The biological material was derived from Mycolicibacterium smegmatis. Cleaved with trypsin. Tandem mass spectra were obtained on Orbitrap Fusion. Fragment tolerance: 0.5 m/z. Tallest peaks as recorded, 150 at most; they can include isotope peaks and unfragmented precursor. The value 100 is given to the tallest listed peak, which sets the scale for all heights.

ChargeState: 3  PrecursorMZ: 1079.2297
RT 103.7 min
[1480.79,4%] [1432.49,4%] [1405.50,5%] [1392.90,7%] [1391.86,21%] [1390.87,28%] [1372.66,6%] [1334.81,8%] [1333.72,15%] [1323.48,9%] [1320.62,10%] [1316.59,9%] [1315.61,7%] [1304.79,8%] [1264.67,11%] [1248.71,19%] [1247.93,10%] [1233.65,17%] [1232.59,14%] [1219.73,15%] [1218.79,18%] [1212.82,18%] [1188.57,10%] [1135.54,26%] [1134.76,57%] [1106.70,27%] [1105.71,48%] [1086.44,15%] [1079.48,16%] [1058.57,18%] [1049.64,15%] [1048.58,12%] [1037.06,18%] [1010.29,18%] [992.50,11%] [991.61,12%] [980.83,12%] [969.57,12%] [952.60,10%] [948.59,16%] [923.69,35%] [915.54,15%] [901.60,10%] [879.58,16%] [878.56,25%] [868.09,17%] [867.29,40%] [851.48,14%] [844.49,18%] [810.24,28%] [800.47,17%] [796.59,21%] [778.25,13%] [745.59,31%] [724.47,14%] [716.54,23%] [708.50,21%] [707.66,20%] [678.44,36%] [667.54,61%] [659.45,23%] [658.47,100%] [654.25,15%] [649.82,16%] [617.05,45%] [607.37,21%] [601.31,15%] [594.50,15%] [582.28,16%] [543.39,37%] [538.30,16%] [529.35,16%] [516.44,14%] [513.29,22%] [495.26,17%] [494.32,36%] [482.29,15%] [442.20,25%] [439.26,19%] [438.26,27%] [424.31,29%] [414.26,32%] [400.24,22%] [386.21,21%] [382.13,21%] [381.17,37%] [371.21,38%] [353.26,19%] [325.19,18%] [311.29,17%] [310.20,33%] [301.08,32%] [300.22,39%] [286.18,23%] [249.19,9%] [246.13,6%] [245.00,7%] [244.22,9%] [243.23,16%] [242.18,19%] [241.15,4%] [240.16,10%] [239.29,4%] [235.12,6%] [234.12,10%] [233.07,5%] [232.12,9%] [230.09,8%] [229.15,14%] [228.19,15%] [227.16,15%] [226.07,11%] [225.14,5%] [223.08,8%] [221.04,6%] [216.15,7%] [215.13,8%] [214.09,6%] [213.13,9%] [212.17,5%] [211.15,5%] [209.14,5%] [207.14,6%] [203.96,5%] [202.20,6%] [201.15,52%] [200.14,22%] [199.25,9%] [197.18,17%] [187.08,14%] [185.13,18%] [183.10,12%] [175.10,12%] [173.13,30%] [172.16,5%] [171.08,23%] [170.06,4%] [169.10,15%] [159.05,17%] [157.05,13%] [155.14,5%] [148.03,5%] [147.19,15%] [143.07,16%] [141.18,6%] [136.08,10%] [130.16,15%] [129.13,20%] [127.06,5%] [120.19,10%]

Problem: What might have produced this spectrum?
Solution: GLDPSHHVNGAFTVGENIGDLGGLSIALLAYK [99%]

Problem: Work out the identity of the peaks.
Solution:
120.19	immonium F
129.13	y1-H2O
136.08	immonium Y
147.19	y1
171.08	b2
286.18	b3
310.20	y2
381.17	y3
494.32	y4
543.39	b11++
607.37	y5
617.05	b12++
667.54	b13++ or y13++
678.44	y6
745.59	b15++
867.29	b17++
878.56	y8
879.58	y8 isotope
923.69	b18++
991.61	y9
1048.58	y10
1105.71	y11
1106.70	y11 isotope
1218.79	y12
1219.73	y12 isotope
1232.59	b12
1316.59	b13-NH3
1333.72	y13 or b13
1390.87	y14
1391.86	y14 isotope

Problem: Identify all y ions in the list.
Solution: y1, y2, y3, y4, y5, y6, y8, y9, y10, y11, y12 and y14.

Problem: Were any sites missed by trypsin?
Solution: No missed cleavages.